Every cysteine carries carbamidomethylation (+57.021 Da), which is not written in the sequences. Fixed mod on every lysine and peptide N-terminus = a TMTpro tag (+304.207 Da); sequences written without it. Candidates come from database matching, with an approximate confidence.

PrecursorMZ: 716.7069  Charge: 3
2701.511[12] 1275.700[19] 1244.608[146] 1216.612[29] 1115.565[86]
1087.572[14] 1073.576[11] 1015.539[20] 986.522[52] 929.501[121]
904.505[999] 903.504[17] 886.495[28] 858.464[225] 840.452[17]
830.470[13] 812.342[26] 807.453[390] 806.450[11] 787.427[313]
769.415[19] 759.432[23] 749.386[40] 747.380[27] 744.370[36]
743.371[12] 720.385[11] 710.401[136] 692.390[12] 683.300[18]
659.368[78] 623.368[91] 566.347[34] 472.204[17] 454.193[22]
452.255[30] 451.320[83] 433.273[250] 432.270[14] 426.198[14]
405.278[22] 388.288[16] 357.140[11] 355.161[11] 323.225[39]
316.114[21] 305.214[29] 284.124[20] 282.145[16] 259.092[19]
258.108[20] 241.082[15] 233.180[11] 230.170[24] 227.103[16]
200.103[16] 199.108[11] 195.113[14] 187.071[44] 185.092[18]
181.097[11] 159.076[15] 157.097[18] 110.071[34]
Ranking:
- QPEGAAAGEEPPSGDK, 0.99
Modifications: only the fixed ones
Molecular formula: C79[13C]14H148N20[15N]4O33
Calculated monoisotopic mass: 2147.0992 Da
Precursor error: -0.1 ppm
Explained intensity: 89%
Backbone bonds with an ion: 13 of 15
Protein: Synapse-associated protein 1 (Syap1, A6K2N4)
Organism: Rattus norvegicus
Neutral mass: 2147.099 Da
Annotation: y1 451.320 | y2 566.347 | y3 623.368 | y4 710.401 | y5 807.453 | y6 904.505 | b1 433.273 | b3 659.368 | b5 787.427 | b6 858.464 | b7 929.501 | b8 986.522 | b9 1115.565 | b10 1244.608 | y4-H2O 692.390 | y6-H2O 886.495 | y7-H2O 1015.539 | b5-H2O 769.415 | b6-H2O 840.452 | a1 405.278 | a5 759.432 | a6 830.470 | a9 1087.572 | a10 1216.612 | internal-PS-CO 157.097 | internal-EG-CO 159.076 | internal-PS 185.092 | internal-EG 187.071 | internal-PP 195.113 | internal-PE-CO 199.108 | internal-GAA 200.103 | internal-PE 227.103 | internal-EE-H2O 241.082 | internal-EGA 258.108 | internal-EE 259.092 | internal-PPS 282.145 | internal-PEG 284.124 | internal-GEE 316.114 | internal-PEGA 355.161 | internal-PSGD 357.140 | internal-PEGAA 426.198 | internal-PPSGD 454.193 | cleaved tag 305.214

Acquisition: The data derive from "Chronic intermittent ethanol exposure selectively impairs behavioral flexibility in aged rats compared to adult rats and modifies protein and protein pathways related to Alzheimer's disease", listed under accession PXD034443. The sample is from Rattus norvegicus. Conditions of this sample: material: hippocampus; time: young adult (8 weeks old at start); tmt mix: ethanol gavage and water gavage rats; fraction: 9. enzyme=trypsin. Instrument | Q Exactive HF.